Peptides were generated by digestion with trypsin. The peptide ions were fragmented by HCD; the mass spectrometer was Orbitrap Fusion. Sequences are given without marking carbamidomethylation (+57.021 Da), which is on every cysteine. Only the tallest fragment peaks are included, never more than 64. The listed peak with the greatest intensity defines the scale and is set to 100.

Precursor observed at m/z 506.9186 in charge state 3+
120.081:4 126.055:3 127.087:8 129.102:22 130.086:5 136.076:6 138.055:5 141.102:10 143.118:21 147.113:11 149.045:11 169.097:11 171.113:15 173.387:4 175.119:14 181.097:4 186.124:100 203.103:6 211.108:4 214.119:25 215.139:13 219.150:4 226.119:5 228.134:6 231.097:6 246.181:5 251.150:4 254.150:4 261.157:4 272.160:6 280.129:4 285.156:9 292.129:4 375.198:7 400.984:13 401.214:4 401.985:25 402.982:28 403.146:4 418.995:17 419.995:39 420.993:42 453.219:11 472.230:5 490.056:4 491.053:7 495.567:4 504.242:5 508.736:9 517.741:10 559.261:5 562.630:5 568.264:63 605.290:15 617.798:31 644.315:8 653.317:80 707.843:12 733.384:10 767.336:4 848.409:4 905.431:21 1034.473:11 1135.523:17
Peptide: NVAVTEGDKTEAER (prob. 0.99)
Mass error: +1.2 ppm | Explained intensity: 59% | Bonds covered: 11 of 13 | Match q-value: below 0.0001
Assigned peaks:
y1 175.119
y3 375.198
y4 504.242
y5 605.290
y6 733.384
y7 848.409
y8 905.431
y8(2+) 453.219
y9 1034.473
y9(2+) 517.741
y10 1135.523
y10(2+) 568.264
y11(2+) 617.798
y12(2+) 653.317
b2 214.119
b3 285.156
y9-18(2+) 508.736
y10-18(2+) 559.261
y12-18(2+) 644.315
a2 186.124
internal VA-28 143.118
internal VA 171.113
internal TE-28 203.103
internal TE 231.097
internal AVT-18 254.150
internal AVT 272.160
internal TEGD 403.146